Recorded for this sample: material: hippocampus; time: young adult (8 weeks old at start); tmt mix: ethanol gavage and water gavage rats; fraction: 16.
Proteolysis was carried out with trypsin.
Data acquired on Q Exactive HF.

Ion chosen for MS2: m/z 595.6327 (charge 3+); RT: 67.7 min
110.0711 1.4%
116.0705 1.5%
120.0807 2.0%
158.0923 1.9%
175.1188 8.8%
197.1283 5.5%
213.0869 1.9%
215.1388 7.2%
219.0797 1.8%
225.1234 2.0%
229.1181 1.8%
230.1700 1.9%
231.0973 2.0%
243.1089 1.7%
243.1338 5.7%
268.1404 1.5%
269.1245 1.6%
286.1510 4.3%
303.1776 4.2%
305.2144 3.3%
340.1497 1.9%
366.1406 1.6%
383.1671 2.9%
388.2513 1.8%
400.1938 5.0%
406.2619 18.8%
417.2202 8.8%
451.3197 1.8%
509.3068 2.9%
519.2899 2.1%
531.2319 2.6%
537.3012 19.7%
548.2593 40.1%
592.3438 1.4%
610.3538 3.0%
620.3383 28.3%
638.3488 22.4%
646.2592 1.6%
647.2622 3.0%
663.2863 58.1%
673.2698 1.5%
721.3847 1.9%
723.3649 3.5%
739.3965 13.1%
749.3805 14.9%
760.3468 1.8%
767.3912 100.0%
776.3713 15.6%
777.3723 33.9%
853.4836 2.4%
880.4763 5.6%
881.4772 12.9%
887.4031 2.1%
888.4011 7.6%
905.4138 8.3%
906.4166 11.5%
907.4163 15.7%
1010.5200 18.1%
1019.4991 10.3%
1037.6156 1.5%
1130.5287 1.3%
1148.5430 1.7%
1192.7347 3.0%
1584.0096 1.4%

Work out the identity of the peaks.
175.1188,y(1)
303.1776,y(2)
417.2202,y(3)
548.2593,y(4)
663.2863,y(5)
776.3713,y(6)
905.4138,y(7)
406.2619,b(1)
537.3012,b(2)
638.3488,b(3)
767.3912,b(4)
880.4763,b(5)
158.0923,y(1)-NH3
286.1510,y(2)-NH3
400.1938,y(3)-NH3
531.2319,y(4)-NH3
646.2592,y(5)-NH3
887.4031,y(7)-H2O
519.2899,b(2)-H2O
620.3383,b(3)-H2O
749.3805,b(4)-H2O
509.3068,a(2)
610.3538,a(3)
739.3965,a(4)
213.0869,TE-H2O internal
215.1388,EL-CO internal
225.1234,EL-H2O internal
229.1181,ID internal
231.0973,TE internal
243.1089,NQ internal
243.1338,EL internal
305.2144,cleaved tag

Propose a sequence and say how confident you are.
{"(tmtpro)-TMTELEIDMNQR": 0.99}

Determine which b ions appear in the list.
b1, b2, b3, b4 and b5.

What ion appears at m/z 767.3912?
The ion at m/z 767.3912 is b(4), corresponding to the first 4 residues (TMTE), charge 1+.